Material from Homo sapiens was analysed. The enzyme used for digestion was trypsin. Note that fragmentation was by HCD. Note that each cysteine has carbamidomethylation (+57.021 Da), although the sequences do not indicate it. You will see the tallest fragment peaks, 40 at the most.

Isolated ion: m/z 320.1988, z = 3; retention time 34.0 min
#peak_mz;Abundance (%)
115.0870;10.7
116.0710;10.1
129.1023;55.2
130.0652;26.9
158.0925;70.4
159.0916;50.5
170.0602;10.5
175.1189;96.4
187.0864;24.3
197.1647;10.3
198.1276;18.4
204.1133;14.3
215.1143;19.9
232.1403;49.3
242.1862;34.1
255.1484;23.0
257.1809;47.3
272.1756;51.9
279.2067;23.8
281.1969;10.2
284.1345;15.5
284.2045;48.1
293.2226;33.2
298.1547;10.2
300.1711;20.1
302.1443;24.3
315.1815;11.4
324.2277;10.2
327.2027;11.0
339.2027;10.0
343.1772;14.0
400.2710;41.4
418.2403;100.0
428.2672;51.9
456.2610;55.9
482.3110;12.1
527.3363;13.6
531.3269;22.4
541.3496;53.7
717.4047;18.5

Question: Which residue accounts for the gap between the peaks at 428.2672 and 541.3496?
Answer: Peak-to-peak difference 113.0824; matches leucine or isoleucine (L/I), residue mass 113.0841.

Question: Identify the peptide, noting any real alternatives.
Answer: LKWIVSGR
Assignment confidence: almost certain, 98%

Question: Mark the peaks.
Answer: 175.12 -> y1 | 232.14 -> y2 | 418.24 -> y4 | 531.33 -> y5 | 717.40 -> y6 | 242.19 -> b2 | 428.27 -> b3 | 541.35 -> b4 | 158.09 -> y1-NH3 | 215.11 -> y2-NH3 | 302.14 -> y3-NH3 | 400.27 -> a3 | 272.18 -> int WI-CO | 300.17 -> int WI | 315.18 -> int KW | 527.34 -> int KWIV | 159.09 -> imm W

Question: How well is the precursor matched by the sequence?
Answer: The computed m/z is 320.1993; the error is therefore -1.5 ppm.

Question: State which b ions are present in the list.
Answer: b2, b3 and b4.